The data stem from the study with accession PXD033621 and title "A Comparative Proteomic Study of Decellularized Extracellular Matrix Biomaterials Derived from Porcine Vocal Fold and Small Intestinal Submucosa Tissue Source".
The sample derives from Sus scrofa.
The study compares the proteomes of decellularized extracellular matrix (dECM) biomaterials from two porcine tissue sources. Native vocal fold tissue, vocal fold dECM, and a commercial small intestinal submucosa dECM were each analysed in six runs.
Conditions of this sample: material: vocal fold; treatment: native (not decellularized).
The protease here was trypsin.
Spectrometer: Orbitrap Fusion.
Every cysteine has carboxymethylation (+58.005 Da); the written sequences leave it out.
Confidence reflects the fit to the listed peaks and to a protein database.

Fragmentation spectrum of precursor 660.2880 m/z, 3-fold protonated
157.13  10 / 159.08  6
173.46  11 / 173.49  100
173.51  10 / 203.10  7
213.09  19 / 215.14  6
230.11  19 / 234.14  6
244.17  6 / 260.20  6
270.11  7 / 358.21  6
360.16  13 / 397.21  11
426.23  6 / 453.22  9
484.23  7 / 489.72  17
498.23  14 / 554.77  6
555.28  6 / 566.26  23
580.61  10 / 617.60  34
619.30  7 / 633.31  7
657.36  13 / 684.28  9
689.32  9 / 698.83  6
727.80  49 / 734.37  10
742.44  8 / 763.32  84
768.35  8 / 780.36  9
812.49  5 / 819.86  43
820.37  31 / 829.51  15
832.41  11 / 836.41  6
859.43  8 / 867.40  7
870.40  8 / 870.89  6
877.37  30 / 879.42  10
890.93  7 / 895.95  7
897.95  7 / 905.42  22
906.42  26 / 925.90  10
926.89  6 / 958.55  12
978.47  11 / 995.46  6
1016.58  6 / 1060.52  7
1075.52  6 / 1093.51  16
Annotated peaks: 270.11 GPD internal; 397.21 PDLA internal; 489.72 y7(2+); 617.60 y15(3+); 684.28 y10(2+); 727.80 y11(2+); 763.32 y12(2+); 819.86 y13(2+); 877.37 y14(2+); 925.90 y15(2+)
ID: AGPDLASCLDIDECRER
Probability: 90%
Other contenders: none in contention
Modifications: only the fixed ones | Monoisotopic mass: 1977.8408 Da | Explained intensity: 32% | Precursor neutral mass: 1977.842 Da